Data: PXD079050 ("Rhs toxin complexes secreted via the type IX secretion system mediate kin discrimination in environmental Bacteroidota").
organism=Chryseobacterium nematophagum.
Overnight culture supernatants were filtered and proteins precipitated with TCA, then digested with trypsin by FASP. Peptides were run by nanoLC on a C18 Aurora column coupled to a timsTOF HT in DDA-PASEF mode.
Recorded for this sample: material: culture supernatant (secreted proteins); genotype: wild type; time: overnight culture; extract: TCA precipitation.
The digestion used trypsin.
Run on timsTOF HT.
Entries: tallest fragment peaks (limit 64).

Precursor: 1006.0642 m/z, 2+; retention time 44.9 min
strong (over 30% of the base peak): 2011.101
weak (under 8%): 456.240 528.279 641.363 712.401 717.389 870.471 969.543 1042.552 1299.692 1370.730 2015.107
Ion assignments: b6 at 528.28, b7 at 641.36, b8 at 712.40, y6 at 717.39, b10 at 870.47, b11 at 969.54, y9 at 1042.55, y12 at 1299.69, y13 at 1370.73
Interpretation: GKGDVAIAGTVPLDIVNESR (0.90)
Chemical formula: C86H147N25O30
Calculated mass: 2010.0746 Da
Precursor error: +19.5 ppm